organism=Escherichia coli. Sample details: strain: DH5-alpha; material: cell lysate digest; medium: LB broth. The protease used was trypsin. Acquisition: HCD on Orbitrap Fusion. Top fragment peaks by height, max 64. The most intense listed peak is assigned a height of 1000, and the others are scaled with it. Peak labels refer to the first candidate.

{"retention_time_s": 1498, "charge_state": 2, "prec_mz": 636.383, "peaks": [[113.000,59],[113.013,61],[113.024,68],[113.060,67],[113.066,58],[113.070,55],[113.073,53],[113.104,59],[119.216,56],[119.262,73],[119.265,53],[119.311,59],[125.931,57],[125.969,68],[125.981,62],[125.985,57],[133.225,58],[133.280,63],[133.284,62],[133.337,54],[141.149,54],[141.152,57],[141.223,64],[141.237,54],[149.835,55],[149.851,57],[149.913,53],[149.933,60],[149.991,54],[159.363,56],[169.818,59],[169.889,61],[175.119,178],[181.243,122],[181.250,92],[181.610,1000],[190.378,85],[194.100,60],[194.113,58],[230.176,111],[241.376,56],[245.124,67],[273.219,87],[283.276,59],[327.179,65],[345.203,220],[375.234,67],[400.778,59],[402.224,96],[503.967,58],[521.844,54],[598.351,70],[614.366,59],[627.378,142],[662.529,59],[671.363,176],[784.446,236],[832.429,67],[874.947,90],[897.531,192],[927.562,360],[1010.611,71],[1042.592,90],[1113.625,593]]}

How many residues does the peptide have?
It contains 10 residues.

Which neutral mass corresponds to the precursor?
Applying (m/z − 1.00728) × 2 yields 1270.751 Da.

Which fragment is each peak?
  175.119 y1
  245.124 y2-NH3
  345.203 b1
  375.234 y3
  402.224 b2
  627.378 precursor-H2O^2
  671.363 b5
  784.446 b6
  897.531 b7
  927.562 y9
  1010.611 b8

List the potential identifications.
1) [TMT6plex]-DGPTALILSR 99%

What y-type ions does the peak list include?
y1, y3 and y9.

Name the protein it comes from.
Transketolase 1 (tktA, P27302), residues 511 to 520.

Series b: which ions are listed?
b1, b2, b5, b6, b7 and b8.

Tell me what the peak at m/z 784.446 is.
What appears at m/z 784.446 is b6, namely the first 6 residues (DGPTAL), charge 1+.